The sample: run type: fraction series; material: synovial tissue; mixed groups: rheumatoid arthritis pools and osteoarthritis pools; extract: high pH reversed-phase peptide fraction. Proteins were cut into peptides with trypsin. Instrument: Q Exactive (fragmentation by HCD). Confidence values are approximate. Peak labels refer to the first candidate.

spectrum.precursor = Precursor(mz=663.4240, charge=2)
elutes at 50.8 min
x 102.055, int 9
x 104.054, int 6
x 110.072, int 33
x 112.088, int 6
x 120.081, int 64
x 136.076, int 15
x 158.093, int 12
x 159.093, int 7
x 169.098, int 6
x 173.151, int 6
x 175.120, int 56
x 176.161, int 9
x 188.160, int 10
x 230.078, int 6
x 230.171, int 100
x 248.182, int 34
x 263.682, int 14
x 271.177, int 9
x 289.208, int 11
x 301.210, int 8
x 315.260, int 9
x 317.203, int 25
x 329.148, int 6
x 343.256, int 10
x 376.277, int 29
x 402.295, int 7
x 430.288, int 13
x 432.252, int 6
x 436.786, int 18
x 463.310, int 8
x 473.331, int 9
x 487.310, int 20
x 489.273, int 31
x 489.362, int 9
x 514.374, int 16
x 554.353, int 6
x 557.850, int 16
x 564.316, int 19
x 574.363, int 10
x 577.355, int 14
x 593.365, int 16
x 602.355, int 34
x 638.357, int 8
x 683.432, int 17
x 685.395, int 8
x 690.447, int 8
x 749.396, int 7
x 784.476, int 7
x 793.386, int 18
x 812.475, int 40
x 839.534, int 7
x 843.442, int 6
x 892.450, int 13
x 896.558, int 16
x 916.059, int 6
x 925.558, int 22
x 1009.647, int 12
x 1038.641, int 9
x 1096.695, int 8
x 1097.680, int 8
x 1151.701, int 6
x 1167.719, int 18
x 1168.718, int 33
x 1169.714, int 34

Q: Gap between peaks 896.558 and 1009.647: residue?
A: The observed gap, 113.089, agrees with the residue mass of leucine or isoleucine (L/I), 113.084.

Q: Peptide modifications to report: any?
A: Yes, it has a TMT 6/10/11-plex tag on the N-terminus.

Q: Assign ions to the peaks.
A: cleaved tag (230.171), y1 (175.120), b6 (812.475), b1 (317.203), b7 (925.558), b3 (487.310), b5 (683.432), y4 (514.374), y8 (896.558), b2 (430.288), y9 (1009.647), y1-NH3 (158.093), a1 (289.208), b8 (1038.641), y2-NH3 (271.177), imm E (102.055), a2 (402.295), y7 (839.534), a6 (784.476), imm R-NH3 (112.088)

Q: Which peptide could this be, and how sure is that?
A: (+229.16)-SLGPVELLLR - very high

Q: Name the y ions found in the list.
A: y1, y4, y7, y8 and y9.